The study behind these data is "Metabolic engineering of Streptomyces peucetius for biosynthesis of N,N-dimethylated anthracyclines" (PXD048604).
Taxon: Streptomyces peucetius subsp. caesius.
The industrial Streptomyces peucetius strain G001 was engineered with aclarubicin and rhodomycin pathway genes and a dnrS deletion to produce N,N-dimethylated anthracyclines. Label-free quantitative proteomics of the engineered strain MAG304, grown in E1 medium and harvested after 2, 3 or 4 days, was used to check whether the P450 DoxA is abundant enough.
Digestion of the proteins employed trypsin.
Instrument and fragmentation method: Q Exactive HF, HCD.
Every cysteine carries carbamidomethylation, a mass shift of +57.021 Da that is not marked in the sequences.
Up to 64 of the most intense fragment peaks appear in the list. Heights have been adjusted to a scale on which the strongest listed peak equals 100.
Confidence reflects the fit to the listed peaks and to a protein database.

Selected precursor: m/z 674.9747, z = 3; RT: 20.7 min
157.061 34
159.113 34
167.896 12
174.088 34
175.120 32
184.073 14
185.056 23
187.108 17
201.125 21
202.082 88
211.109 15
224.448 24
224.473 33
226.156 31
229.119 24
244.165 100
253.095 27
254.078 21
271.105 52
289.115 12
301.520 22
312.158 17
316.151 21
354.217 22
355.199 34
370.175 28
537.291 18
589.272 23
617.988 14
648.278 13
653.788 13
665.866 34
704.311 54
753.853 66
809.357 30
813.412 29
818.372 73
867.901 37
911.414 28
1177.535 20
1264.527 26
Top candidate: NSSVEVTESGTERCDQPK, 90%
Calculated mass: 2021.8960 Da; Error: +3.1 ppm; Matched intensity: 70%; Bond coverage: 8 of 17; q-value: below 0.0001; Observed mass: 2021.902 Da; Order not shown by the fragments: N1-S2, S9-Q16, P17-K18
Ions assigned:
157.061 34 ?
159.113 34 internal SV-CO
167.896 12 ?
174.088 34 a2
175.120 32 ?
184.073 14 b2-H2O
185.056 23 b2-NH3
187.108 17 internal SV
201.125 21 internal VT
202.082 88 b2
211.109 15 internal VE-H2O
224.448 24 ?
224.473 33 ?
226.156 31 y2-H2O
229.119 24 internal VE
244.165 100 y2
253.095 27 ?
254.078 21 ?
271.105 52 b3-H2O
289.115 12 b3
301.520 22 ?
312.158 17 ?
316.151 21 internal SVE
354.217 22 ?
355.199 34 y3-NH3
370.175 28 b4-H2O
537.291 18 ?
589.272 23 y10++
617.988 14 ?
648.278 13 ?
653.788 13 y11++
665.866 34 ?
704.311 54 y12++
753.853 66 y13++
809.357 30 y14-H2O++
813.412 29 ?
818.372 73 y14++
867.901 37 y15++
911.414 28 y16++
1177.535 20 y10
1264.527 26 ?